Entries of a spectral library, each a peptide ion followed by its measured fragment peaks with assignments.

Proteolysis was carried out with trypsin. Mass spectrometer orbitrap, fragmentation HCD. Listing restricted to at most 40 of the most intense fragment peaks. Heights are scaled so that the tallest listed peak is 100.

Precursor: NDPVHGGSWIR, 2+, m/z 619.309
101.0713	11
102.0554	8
110.0718	65 (Imm-H)
120.0814	17
129.1029	45
130.0869	16
131.1186	30
136.0764	34
143.1186	10
147.1137	27
158.0934	10 (y1-NH3+)
159.0924	28 (Imm-W)
169.1345	31 (int. PV-CO)
171.1137	9
175.1198	41 (y1+)
184.0724	9
197.1297	14 (int. PV)
202.0831	16 (a2+)
225.1245	9
230.0785	31 (b2+)
234.1464	12
237.1239	20
242.1514	17
299.1730	19
327.1317	29 (b3+)
406.7141	89 (y7++)
456.2487	9 (y8++)
504.7752	19 (y9++)
675.3603	100 (y6+)
699.4120	23
786.4518	10
795.3968	9 (y7-NH3+)
812.4210	87 (y7+)
822.4150	15
903.4570	11
911.4905	22 (y8+)
972.5334	12
974.5311	11
992.5190	18
1008.5426	25 (y9+)
Chance of being right: 0.99